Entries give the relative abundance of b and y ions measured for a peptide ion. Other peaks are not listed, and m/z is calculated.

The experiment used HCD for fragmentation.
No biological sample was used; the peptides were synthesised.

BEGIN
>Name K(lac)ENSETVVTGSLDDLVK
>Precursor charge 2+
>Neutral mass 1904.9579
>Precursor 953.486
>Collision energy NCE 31
MZ, Relative intensity, Annotation
147.113, 181, y1
246.181, 150, y2
330.166, 830, b2
359.265, 149, y3
444.209, 511, b3
474.256, 13, y9++
474.292, 75, y4
531.241, 355, b4
589.319, 205, y5
623.848, 22, y12++
660.284, 193, b5
702.403, 104, y6
761.331, 80, b6
774.357, 5, b14++
789.435, 91, y7
846.457, 408, y8
860.400, 43, b7
947.504, 1000, y9
959.468, 38, b8
1046.573, 804, y10
1145.641, 500, y11
1246.689, 364, y12
1375.731, 194, y13
1462.764, 85, y14
1576.807, 54, y15
END

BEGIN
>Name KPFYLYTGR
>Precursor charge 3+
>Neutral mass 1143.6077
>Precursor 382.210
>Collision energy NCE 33
MZ, Relative intensity, Annotation
175.119, 737, y1
226.155, 309, b2
232.140, 563, y2
248.629, 61, y4++
333.188, 1000, y3
373.223, 222, b3
496.251, 619, y4
536.287, 584, b4
649.371, 218, b5
END

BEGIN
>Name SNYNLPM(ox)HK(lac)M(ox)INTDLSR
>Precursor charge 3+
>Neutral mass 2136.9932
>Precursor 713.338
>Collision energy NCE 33
MZ, Relative intensity, Annotation
175.119, 135, y1
202.082, 967, b2
262.151, 86, y2
365.146, 159, b3
375.235, 291, y3
479.188, 139, b4
490.262, 107, y4
583.298, 23, y9++
591.310, 177, y5
592.273, 162, b5
651.827, 439, y10++
689.325, 26, b6
705.353, 338, y6
717.331, 19, b11++
725.345, 114, y11++
773.871, 1000, y12++
818.437, 234, y7
830.413, 211, y13++
887.435, 169, y14++
965.472, 185, y8
968.966, 89, y15++
1165.588, 172, y9
1173.536, 20, b9
1302.647, 147, y10
1449.682, 16, y11
1546.735, 37, y12
END

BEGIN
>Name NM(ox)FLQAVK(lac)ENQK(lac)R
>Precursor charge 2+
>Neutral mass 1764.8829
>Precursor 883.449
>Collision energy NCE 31
MZ, Relative intensity, Annotation
175.119, 406, y1
262.086, 1000, b2
375.235, 51, y2
409.154, 602, b3
503.294, 118, y3
522.238, 152, b4
617.337, 163, y4
650.297, 21, b5
696.335, 44, b11++
721.334, 33, b6
746.379, 255, y5
796.393, 12, b12++
820.402, 96, b7
946.495, 386, y6
1020.518, 20, b8
1045.564, 327, y7
1116.601, 603, y8
1149.561, 14, b9
1244.659, 436, y9
1357.743, 183, y10
1504.812, 151, y11
END

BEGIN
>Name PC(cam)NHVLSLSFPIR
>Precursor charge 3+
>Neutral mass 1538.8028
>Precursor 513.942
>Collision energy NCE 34
MZ, Relative intensity, Annotation
175.119, 294, y1
193.132, 57, y3++
255.100, 251, b4++
258.091, 56, b2
266.666, 14, y4++
288.203, 48, y2
304.634, 285, b5++
361.176, 93, b6++
372.134, 137, b3
385.256, 539, y3
404.692, 120, b7++
461.234, 10, b8++
509.193, 1000, b4
532.324, 242, y4
608.261, 309, b5
619.356, 744, y5
721.345, 61, b6
721.882, 11, y12++
732.440, 225, y6
808.377, 81, b7
819.472, 776, y7
921.461, 12, b8
932.556, 445, y8
1008.493, 20, b9
1031.625, 55, y9
END

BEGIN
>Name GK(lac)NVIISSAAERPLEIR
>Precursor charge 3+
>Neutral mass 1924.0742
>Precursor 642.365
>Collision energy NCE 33
MZ, Relative intensity, Annotation
175.119, 128, y1
258.145, 340, b2
288.203, 307, y2
372.188, 261, b3
392.245, 43, y6++
417.246, 6, y3
471.256, 115, b4
492.285, 11, y8++
527.804, 12, y9++
571.320, 55, y10++
584.340, 16, b5
614.836, 244, y11++
627.382, 67, y5
671.378, 645, y12++
727.920, 955, y13++
777.454, 376, y14++
783.484, 17, y6
834.476, 1000, y15++
983.563, 7, y8
1141.632, 7, y10
1228.664, 10, y11
1298.706, 5, b12
1341.749, 7, y12
END

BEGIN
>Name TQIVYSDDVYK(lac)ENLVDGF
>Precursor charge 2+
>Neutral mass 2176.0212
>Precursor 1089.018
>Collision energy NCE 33
MZ, Relative intensity, Annotation
166.086, 176, y1
223.108, 109, y2
230.114, 1000, b2
338.135, 108, y3
343.198, 654, b3
437.203, 60, y4
442.266, 234, b4
605.329, 76, b5
922.415, 130, b8
1021.484, 127, b9
1184.547, 96, b10
END

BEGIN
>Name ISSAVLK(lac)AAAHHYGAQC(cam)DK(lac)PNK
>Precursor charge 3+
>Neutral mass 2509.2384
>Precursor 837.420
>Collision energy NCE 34
MZ, Relative intensity, Annotation
147.113, 277, y1
201.123, 591, b2
261.156, 146, y2
288.155, 106, b3
358.208, 1000, y3
359.193, 182, b4
458.261, 274, b5
558.325, 501, y4
1089.499, 135, y9
END

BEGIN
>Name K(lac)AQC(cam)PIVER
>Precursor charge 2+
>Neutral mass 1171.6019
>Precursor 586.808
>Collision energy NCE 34
MZ, Relative intensity, Annotation
175.119, 288, y1
272.160, 399, b2
304.162, 154, y2
307.187, 57, y5++
400.219, 362, b3
403.230, 167, y3
516.314, 53, y4
613.367, 1000, y5
END

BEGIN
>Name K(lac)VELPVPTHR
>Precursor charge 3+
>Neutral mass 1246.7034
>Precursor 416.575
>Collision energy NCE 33
MZ, Relative intensity, Annotation
156.593, 5, y2++
175.119, 265, y1
207.116, 471, y3++
255.643, 137, y4++
300.192, 227, b2
312.178, 99, y2
410.245, 3, y7++
413.226, 209, y3
429.234, 499, b3
510.278, 1000, y4
524.301, 12, y9++
542.318, 361, b4
609.347, 27, y5
639.371, 37, b5
706.399, 43, y6
738.440, 4, b6
819.484, 3, y7
END

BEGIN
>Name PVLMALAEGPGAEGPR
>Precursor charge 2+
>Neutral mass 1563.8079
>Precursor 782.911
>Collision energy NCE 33
MZ, Relative intensity, Annotation
175.119, 569, y1
197.128, 474, b2
272.172, 146, y2
310.213, 276, b3
329.193, 174, y3
441.253, 359, b4
740.369, 153, y8
869.411, 91, y9
940.448, 96, y10
1036.550, 1000, b11
1053.532, 95, y11
END

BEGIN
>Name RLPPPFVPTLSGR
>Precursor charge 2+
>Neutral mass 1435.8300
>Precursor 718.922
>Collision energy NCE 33
MZ, Relative intensity, Annotation
175.119, 432, y1
270.192, 378, b2
535.803, 186, y10++
584.330, 333, y11++
630.357, 143, y6
708.419, 71, b6
807.488, 307, b7
973.547, 174, y9
1005.588, 46, b9
1070.599, 202, y10
1118.672, 45, b10
1167.652, 1000, y11
1262.726, 65, b12
1280.736, 313, y12
END

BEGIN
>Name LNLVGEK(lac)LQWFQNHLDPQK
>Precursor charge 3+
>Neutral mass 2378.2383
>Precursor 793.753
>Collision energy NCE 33
MZ, Relative intensity, Annotation
147.113, 53, y1
228.134, 1000, b2
244.129, 76, y4++
275.171, 34, y2
341.218, 378, b3
372.224, 578, y3
440.287, 25, b4
487.251, 84, y4
563.786, 17, y9++
600.335, 46, y5
626.351, 15, b6
656.825, 25, y10++
720.855, 23, y11++
737.394, 81, y6
777.397, 40, y12++
826.467, 16, b7
851.437, 124, y7
877.455, 48, y13++
970.487, 154, y15++
979.496, 88, y8
1020.021, 62, y16++
1076.563, 22, y17++
1126.564, 220, y9
1312.643, 312, y10
1440.702, 130, y11
1553.786, 94, y12
END